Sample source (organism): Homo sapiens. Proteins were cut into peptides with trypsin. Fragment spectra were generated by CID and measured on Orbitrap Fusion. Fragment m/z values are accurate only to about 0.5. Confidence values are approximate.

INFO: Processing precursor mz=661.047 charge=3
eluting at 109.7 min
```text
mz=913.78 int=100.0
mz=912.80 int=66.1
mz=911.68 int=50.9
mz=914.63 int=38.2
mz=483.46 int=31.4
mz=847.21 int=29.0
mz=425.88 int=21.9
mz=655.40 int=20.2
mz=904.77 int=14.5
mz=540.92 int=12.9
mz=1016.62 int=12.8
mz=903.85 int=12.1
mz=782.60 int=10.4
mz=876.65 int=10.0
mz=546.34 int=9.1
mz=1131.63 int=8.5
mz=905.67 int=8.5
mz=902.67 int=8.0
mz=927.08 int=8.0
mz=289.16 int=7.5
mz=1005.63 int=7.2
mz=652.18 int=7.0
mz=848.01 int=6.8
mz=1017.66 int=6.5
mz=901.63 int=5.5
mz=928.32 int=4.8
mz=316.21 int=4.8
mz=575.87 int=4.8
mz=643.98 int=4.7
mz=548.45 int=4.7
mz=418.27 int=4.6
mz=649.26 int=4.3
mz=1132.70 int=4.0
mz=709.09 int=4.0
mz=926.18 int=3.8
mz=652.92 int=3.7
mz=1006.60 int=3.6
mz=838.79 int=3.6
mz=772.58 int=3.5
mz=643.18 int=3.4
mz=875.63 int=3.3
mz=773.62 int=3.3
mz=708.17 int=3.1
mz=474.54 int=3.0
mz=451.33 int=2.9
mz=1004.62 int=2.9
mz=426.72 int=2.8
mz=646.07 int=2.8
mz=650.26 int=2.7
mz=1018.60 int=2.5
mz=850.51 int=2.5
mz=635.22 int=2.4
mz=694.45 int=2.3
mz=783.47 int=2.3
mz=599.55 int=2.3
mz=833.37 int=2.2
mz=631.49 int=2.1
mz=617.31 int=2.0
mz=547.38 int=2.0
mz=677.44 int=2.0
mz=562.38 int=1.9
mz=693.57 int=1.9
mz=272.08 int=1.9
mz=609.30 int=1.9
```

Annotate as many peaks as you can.
289.16 y2, 850.51 y4, 425.88 y4++, 483.46 y5++, 540.92 y6++, 546.34 b2, 772.58 b4, 901.63 b5, 451.33 b5++, 1016.62 b6, 1131.63 b7, 847.21 b9++, 903.85 b10++, 631.49 a3, 782.60 y10++ or b8++, 655.40 p-H2O+++, 547.38 b2 isotope, 1017.66 b6 isotope, 1132.70 b7 isotope

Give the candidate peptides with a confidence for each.
[+304.2071]-LQLLEDDK[+304.2071]ENR
Confidence: 99%

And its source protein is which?
Poly [ADP-ribose] polymerase 1 (PARP1, P09874), residues 572 to 582.

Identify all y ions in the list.
y2, y4, y5 and y6.

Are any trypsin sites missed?
n = 1; after K8.